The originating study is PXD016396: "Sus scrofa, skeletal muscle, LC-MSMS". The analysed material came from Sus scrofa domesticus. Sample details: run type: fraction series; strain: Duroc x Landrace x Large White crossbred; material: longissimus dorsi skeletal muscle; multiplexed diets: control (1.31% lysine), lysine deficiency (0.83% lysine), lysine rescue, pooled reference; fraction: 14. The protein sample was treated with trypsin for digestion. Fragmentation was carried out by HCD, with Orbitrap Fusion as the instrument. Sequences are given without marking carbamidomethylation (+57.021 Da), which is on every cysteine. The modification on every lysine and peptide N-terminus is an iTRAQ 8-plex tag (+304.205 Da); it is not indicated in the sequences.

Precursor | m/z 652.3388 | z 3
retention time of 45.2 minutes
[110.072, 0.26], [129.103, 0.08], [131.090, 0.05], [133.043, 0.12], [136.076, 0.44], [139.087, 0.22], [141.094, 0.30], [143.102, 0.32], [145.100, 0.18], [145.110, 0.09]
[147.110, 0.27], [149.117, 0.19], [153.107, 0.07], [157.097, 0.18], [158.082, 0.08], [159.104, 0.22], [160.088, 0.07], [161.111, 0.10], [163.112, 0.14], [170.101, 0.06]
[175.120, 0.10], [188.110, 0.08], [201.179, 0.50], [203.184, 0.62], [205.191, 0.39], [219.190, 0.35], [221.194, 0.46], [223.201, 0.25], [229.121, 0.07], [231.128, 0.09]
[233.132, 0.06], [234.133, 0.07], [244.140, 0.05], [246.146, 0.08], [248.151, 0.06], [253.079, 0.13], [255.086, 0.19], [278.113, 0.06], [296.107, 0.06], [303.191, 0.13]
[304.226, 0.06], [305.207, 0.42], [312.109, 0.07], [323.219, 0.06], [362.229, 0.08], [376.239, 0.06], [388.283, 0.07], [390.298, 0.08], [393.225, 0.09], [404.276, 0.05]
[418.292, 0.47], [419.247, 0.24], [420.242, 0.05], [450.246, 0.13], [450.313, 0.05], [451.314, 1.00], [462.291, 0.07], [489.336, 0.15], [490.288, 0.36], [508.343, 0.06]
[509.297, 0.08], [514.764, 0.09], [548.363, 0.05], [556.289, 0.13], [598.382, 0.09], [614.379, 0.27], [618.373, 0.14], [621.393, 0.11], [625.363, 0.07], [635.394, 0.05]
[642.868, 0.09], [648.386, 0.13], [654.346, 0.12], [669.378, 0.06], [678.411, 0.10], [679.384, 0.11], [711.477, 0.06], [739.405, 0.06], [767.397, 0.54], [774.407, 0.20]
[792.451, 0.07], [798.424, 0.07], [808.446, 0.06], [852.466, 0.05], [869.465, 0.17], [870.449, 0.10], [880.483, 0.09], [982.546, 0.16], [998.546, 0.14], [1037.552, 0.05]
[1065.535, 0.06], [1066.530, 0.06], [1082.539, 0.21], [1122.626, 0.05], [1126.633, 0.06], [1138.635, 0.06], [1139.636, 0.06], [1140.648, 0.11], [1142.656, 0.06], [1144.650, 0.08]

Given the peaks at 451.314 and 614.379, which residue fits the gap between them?
The separation is 163.065, consistent with tyrosine (Y) at residue mass 163.063.

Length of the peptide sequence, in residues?
Residues: 11.

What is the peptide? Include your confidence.
* NAYNISDVCYK	99%

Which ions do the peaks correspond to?
451.314 (y1 +K), 614.379 (y2 +Y), 774.407 (y3 +C), 490.288 (b2 +NA), 767.397 (b4 +YN), 880.483 (b5 +I), 1082.539 (b7 +SD), 462.291 (a2), 625.363 (a3), 739.405 (a4), 133.043 (immonium C(cam)), 136.076 (immonium Y)

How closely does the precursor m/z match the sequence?
Calculated m/z 652.3433 implies an error of -6.8 ppm.

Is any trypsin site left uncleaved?
None were missed.